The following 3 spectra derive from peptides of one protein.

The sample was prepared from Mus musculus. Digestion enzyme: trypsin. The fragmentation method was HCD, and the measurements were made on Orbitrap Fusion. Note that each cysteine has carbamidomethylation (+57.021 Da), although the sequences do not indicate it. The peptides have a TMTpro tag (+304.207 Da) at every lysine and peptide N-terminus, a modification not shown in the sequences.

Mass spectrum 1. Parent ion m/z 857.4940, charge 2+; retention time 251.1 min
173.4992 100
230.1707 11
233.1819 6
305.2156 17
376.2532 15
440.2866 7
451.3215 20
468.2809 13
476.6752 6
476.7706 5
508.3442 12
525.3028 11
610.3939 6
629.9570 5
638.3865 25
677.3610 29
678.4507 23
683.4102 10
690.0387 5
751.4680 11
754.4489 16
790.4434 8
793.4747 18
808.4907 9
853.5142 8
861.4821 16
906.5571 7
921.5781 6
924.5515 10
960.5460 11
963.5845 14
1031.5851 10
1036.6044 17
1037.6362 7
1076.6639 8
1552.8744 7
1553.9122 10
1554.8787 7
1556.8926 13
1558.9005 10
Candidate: AWDIAVATMK (prob. 99%)
Ions assigned:
173.4992 100 n/a
230.1707 11 n/a
233.1819 6 n/a
305.2156 17 cleaved tag
376.2532 15 b1
440.2866 7 n/a
451.3215 20 y1
468.2809 13 n/a
476.6752 6 n/a
476.7706 5 n/a
508.3442 12 n/a
525.3028 11 n/a
610.3939 6 n/a
629.9570 5 n/a
638.3865 25 n/a
677.3610 29 b3
678.4507 23 n/a
683.4102 10 y3
690.0387 5 n/a
751.4680 11 n/a
754.4489 16 y4
790.4434 8 b4
793.4747 18 n/a
808.4907 9 n/a
853.5142 8 y5
861.4821 16 b5
906.5571 7 n/a
921.5781 6 n/a
924.5515 10 y6
960.5460 11 b6
963.5845 14 n/a
1031.5851 10 b7
1036.6044 17 n/a
1037.6362 7 y7
1076.6639 8 n/a
1552.8744 7 n/a
1553.9122 10 n/a
1554.8787 7 n/a
1556.8926 13 n/a
1558.9005 10 n/a

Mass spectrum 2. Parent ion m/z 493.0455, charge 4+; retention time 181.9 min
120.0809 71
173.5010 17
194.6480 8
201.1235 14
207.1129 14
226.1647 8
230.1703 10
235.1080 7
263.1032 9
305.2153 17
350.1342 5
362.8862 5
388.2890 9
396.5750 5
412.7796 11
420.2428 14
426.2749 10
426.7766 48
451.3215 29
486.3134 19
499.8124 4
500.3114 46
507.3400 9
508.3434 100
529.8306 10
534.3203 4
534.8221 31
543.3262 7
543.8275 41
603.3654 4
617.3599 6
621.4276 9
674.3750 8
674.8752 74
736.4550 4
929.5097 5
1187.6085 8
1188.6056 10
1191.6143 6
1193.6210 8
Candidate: DKFSFDLGK (prob. 99%)
Ions assigned:
120.0809 71 Imm-F
173.5010 17 n/a
194.6480 8 n/a
201.1235 14 n/a
207.1129 14 internal-FS-CO
226.1647 8 y1++
230.1703 10 n/a
235.1080 7 internal-FS
263.1032 9 internal-FD
305.2153 17 cleaved tag
350.1342 5 internal-SFD
362.8862 5 n/a
388.2890 9 n/a
396.5750 5 n/a
412.7796 11 n/a
420.2428 14 b1
426.2749 10 n/a
426.7766 48 b2++
451.3215 29 y1
486.3134 19 n/a
499.8124 4 n/a
500.3114 46 b3++
507.3400 9 n/a
508.3434 100 y2
529.8306 10 n/a
534.3203 4 n/a
534.8221 31 b4-H2O++
543.3262 7 n/a
543.8275 41 b4++
603.3654 4 n/a
617.3599 6 b5++
621.4276 9 y3
674.3750 8 n/a
674.8752 74 b6++
736.4550 4 y4
929.5097 5 n/a
1187.6085 8 n/a
1188.6056 10 n/a
1191.6143 6 n/a
1193.6210 8 n/a

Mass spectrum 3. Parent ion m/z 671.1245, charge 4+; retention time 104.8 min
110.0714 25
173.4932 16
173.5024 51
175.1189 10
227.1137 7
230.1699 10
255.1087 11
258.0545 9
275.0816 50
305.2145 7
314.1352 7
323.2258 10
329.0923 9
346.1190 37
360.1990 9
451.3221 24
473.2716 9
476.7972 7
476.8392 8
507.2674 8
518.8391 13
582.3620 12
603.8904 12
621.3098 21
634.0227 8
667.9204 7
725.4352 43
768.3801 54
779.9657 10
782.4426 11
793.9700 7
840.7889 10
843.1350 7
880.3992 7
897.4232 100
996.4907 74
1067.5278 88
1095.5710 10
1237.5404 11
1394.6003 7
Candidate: VKAEVAAGDHPTDAEMK (prob. 99%)
Ions assigned:
110.0714 25 Imm-H
173.4932 16 n/a
173.5024 51 n/a
175.1189 10 n/a
227.1137 7 n/a
230.1699 10 n/a
255.1087 11 n/a
258.0545 9 n/a
275.0816 50 n/a
305.2145 7 cleaved tag
314.1352 7 internal-PTD
323.2258 10 n/a
329.0923 9 n/a
346.1190 37 n/a
360.1990 9 n/a
451.3221 24 y1
473.2716 9 n/a
476.7972 7 n/a
476.8392 8 n/a
507.2674 8 n/a
518.8391 13 b4++
582.3620 12 y2
603.8904 12 b6++
621.3098 21 n/a
634.0227 8 b13+++
667.9204 7 b8++
725.4352 43 b9++
768.3801 54 n/a
779.9657 10 n/a
782.4426 11 y4
793.9700 7 b10++
840.7889 10 n/a
843.1350 7 n/a
880.3992 7 n/a
897.4232 100 n/a
996.4907 74 n/a
1067.5278 88 n/a
1095.5710 10 y7
1237.5404 11 n/a
1394.6003 7 n/a

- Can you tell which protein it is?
  Peptidyl-prolyl cis-trans isomerase FKBP4 (Fkbp4, P30416).

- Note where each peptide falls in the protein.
  DKFSFDLGK (75-83), AWDIAVATMK (89-98), VKAEVAAGDHPTDAEMK (425-441).

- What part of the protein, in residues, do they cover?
  A total of 36 of 458 residues (8%).